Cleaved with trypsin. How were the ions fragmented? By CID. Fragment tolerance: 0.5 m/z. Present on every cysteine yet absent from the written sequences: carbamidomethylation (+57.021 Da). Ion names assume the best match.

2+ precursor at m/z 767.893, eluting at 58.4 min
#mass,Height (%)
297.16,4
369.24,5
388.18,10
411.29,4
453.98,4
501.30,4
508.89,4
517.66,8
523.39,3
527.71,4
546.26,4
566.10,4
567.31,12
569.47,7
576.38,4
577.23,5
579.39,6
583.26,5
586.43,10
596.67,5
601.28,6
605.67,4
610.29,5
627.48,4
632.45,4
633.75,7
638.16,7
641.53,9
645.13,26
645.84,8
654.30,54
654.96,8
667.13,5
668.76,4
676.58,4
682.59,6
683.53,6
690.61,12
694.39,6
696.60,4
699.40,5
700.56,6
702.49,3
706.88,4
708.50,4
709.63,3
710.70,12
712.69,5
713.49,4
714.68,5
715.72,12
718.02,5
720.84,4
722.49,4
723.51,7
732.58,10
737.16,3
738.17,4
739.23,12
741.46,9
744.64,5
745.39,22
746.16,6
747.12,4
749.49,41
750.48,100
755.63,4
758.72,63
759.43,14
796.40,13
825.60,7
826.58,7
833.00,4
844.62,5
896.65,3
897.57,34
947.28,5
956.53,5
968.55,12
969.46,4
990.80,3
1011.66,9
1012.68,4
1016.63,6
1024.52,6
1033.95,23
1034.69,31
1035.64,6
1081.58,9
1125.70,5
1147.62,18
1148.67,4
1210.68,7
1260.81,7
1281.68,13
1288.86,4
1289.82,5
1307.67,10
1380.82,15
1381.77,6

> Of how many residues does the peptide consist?
A total of 13 residues.

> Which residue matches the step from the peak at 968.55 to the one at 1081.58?
A gap of 113.03 fits leucine or isoleucine (L/I), residue mass 113.08.

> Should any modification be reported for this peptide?
Yes, this peptide carries a heavy SILAC label on K13.

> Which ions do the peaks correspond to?
| m/z | ion |
|---|---|
| 567.31 | y5 |
| 796.40 | y7 +ND |
| 897.57 | y8 +T |
| 1034.69 | y9 +H |
| 1147.62 | y10 +L |
| 1307.67 | y11 +C |
| 654.30 | y11++ |
| 388.18 | b3 +NIC |
| 501.30 | b4 +L |
| 739.23 | b6 +HT |
| 968.55 | b8 +ND |
| 1081.58 | b9 +I |
| 1210.68 | b10 +E |
| 1281.68 | b11 +A |
| 641.53 | b11++ |
| 1380.82 | b12 +V |
| 1016.63 | y9-H2O |
| 610.29 | a5 |
| 758.72 | precursor-H2O++ |
| 969.46 | b8 13C |
| 1035.64 | y9 13C |
| 1148.67 | y10 13C |
| 1381.77 | b12 13C |

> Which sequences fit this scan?
* NICLHTNDIEAVK(+8) (near certain, 99%)

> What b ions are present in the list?
b3, b4, b6, b8, b9, b10, b11 and b12.

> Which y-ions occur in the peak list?
y5, y7, y8, y9, y10 and y11.

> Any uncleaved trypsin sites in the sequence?
Missed cleavages: none.